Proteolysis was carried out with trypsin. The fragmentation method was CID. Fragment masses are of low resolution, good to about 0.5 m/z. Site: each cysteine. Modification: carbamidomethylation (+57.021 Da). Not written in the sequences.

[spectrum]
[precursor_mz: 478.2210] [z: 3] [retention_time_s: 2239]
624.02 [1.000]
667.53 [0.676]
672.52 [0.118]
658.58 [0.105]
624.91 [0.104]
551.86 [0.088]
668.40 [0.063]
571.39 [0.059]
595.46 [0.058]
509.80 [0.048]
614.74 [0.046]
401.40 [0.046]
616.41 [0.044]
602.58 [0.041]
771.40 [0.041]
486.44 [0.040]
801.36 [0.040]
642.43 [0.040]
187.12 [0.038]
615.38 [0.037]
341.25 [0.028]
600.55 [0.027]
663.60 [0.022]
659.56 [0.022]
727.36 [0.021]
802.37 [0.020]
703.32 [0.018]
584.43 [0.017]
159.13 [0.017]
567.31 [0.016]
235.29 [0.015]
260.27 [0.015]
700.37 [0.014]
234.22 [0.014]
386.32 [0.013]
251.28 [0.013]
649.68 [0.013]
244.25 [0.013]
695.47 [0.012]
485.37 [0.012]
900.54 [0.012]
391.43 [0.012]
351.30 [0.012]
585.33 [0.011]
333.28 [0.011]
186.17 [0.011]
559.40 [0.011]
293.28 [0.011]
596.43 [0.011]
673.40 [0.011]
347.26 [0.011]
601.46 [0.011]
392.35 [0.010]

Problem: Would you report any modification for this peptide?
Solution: The answer is no.

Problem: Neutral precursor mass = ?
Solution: First m/z − 1.00728, then × 3: 1431.641 Da.

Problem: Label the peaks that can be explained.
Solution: 801.36: y(7); 401.40: y(7)++; 486.44: y(9)++ +AV; 551.86: y(10)++ +M; 595.46: y(11)++ +S; 624.02: y(12)++ +G; 667.53: y(13)++ +S; 187.12: b(2) +VS; 614.74: y(12)-H2O++; 658.58: y(13)-H2O++; 802.37: y(7) iso1

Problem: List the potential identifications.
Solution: VSGSMAVTDDHSAR, firm

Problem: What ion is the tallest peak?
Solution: The ion observed at m/z 624.02 is y(12)++. It represents the last 12 residues (GSMAVTDDHSAR), charge 2+.

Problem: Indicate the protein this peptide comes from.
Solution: dTDP-4-amino-4,6-dideoxygalactose transaminase (B9G79_09730, A0A1Z3N8N5, Bdellovibrio bacteriovorus), residues 336 to 349.

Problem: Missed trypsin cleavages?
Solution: No.

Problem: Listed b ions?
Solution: b2.